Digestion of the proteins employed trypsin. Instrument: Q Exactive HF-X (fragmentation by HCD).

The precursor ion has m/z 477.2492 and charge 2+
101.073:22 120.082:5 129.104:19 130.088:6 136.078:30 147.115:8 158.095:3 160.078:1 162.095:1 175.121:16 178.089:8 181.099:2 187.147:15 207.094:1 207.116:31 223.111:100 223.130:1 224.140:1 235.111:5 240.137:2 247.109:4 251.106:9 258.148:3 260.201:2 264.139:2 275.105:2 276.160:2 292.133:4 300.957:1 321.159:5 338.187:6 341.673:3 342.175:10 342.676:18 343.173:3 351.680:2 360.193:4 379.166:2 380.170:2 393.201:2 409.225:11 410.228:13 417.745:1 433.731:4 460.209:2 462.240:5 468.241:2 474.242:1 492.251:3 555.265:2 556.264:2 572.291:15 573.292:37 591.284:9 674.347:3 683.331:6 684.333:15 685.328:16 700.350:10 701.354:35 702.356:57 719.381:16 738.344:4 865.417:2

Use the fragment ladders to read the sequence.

Precursor m/z 477.2492 at 2+ works out to 952.484 Da neutral mass.

Reading the y ions from the C-terminus, with water plus a proton (19.018) as the start:
y1 147.115: +128.097 = K
y2 276.160: +129.045 = E
y3 462.240: +186.080 = W
y4 591.284: +129.044 = E
y5 719.381: +128.097 = K
Final y -> MH+: 234.11 = possibly A + Y, or F + S, or H + P

b series, reading in from the N-terminus, initial value a proton (1.007):
b2 235.111: +234.104 = possibly A + Y, or F + S, or H + P
b4 492.251: +257.140 = possibly E + K, or R + T
From the final b ion to the full peptide (MH+, water subtracted): 443.23 = a gap that this step does not resolve

Partial sequence: [gap 234.104]KEWEK.

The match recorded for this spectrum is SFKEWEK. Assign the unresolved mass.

The gap of 234.104 is SF, calculated 234.100.
Total: 952.465 Da calculated, 952.484 Da from the precursor.

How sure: almost certain
Ion assignments: {"imm(F)": 120.082, "y1-H2O": 129.104, "y1-NH3": 130.088, "y1": 147.115, "a2": 207.116, "b2": 235.111, "y2-H2O": 258.148, "y2": 276.160, "y5-NH3 2+": 351.680, "y5 2+": 360.193, "y6 2+": 433.731, "y3": 462.240, "p-H2O 2+": 468.241, "b4-H2O": 474.242, "b4": 492.251, "y4": 591.284, "y5-NH3": 702.356, "y5": 719.381}
Further peaks fit a co-eluting peptide: SYQYAYR [z=2] - y1 175.121, b2 251.106, y2 338.187, b3 379.166, y3 409.225, y4 572.291, y5 700.350